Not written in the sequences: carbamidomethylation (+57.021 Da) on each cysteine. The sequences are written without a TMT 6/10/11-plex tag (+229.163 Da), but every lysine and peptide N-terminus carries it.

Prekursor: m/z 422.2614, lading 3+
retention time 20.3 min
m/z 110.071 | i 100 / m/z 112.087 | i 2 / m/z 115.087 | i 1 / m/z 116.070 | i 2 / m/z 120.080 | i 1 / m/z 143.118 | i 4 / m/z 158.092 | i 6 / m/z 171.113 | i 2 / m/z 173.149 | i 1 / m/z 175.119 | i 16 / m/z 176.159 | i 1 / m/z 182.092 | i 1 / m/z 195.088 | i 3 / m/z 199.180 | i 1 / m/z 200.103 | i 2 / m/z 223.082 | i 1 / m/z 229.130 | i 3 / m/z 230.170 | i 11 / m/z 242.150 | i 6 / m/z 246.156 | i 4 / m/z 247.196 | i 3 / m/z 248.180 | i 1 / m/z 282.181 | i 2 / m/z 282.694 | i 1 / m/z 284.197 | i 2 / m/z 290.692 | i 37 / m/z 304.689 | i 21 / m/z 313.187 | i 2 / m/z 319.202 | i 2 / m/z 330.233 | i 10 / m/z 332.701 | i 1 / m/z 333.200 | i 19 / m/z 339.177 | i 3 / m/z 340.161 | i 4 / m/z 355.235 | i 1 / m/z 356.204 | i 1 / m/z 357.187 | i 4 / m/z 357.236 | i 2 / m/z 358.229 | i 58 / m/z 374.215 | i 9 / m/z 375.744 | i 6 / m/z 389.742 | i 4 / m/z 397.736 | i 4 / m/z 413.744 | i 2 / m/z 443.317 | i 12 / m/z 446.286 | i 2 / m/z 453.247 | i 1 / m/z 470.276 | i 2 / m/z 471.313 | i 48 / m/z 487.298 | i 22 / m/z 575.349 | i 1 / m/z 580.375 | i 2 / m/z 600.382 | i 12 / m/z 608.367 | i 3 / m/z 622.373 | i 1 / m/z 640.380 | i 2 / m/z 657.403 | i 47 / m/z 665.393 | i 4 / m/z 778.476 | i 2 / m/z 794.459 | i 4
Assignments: 110.071 -> immonium H; 112.087 -> immonium R-17; 143.118 -> int GL-28; 158.092 -> y1-17; 171.113 -> int GL; 175.119 -> y1; 195.088 -> int HG; 200.103 -> int QA; 229.130 -> y2-17; 230.170 -> tag ion; 242.150 -> int LQ; 246.156 -> y2; 284.197 -> int GLL; 304.689 -> b3^2+; 313.187 -> int LQA; 330.233 -> a1; 333.200 -> b4^2+; 355.235 -> int LLQ; 356.204 -> y3-18; 357.187 -> y3-17; 358.229 -> b1; 374.215 -> y3; 389.742 -> b5^2+; 397.736 -> y7^2+; 443.317 -> a2; 446.286 -> b6^2+; 470.276 -> y4-17; 471.313 -> b2; 487.298 -> y4; 580.375 -> a3; 600.382 -> y5; 608.367 -> b3; 640.380 -> y6-17; 657.403 -> y6; 665.393 -> b4; 778.476 -> b5; 794.459 -> y7
Proposed peptide: QLHGLLQAR 0.99
Theoretical neutral mass: 1263.7614 Da
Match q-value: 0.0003
Taxon: Homo sapiens
Observed mass: 1263.762 Da

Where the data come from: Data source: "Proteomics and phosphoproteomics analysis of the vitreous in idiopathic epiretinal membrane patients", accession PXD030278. The analysed material came from Homo sapiens. Sample details: material: vitreous humor. Digestion enzyme: trypsin. Acquired on Orbitrap Exploris 480 with HCD.